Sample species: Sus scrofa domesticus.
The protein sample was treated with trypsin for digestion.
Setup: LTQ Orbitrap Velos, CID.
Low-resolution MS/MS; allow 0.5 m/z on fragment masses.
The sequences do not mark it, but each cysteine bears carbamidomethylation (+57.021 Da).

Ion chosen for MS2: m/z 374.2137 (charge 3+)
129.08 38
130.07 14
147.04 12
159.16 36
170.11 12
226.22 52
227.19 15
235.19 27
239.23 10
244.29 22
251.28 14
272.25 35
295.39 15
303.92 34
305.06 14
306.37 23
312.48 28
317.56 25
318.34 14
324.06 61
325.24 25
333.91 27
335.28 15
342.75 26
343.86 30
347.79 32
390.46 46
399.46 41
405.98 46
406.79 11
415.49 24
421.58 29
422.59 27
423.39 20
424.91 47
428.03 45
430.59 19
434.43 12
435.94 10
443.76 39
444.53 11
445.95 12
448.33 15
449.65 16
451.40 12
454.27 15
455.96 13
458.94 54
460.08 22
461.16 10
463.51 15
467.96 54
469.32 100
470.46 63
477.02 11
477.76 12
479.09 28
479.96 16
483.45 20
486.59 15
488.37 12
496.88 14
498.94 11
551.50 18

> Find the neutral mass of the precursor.
It is 1119.619 Da, since (m/z − 1.00728) × 3 gives that value.

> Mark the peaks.
y1 = 147.04; y2 = 244.29; y4 = 469.32; y7++ = 342.75; y8++ = 399.46; y9++ = 467.96; b2 = 324.06; y1-H2O = 129.08; y2-H2O = 226.22; imm. W = 159.16

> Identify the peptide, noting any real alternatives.
WHLGGTPKPK - 99%